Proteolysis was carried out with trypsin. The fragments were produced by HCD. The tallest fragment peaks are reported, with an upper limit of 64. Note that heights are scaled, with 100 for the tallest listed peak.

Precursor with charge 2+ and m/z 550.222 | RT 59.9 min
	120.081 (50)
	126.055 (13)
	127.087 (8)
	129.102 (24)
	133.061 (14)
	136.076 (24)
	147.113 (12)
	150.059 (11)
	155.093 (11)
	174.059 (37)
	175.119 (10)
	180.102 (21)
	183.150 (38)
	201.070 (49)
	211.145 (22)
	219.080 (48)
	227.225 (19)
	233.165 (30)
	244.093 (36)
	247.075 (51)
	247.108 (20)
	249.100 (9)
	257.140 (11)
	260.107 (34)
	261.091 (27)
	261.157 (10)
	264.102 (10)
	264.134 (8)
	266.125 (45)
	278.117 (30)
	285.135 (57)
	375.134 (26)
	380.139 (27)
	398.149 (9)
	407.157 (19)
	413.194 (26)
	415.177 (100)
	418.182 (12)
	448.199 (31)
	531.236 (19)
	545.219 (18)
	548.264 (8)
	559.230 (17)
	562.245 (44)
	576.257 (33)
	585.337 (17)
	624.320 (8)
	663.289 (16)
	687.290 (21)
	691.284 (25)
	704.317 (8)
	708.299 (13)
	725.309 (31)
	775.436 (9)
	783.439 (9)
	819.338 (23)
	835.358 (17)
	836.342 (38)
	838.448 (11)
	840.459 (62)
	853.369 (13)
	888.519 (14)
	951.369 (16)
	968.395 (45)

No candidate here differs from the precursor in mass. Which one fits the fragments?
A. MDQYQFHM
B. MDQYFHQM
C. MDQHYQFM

Option B.

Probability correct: 99%
Explained peaks: immonium F at 120.081 | immonium Y at 136.076 | y1 at 150.059 | a2 at 219.080 | b2 at 247.075 | y2-18 at 260.107 | y2-17 at 261.091 | y2 at 278.117 | b3 at 375.134 | y3-17 at 398.149 | internal DQY at 407.157 | internal FHQ at 413.194 | y3 at 415.177 | internal YFH at 448.199 | y4-17 at 545.219 | y4 at 562.245 | internal QYFH at 576.257 | y5 at 725.309 | y6-17 at 836.342 | y6 at 853.369 | y7-17 at 951.369 | y7 at 968.395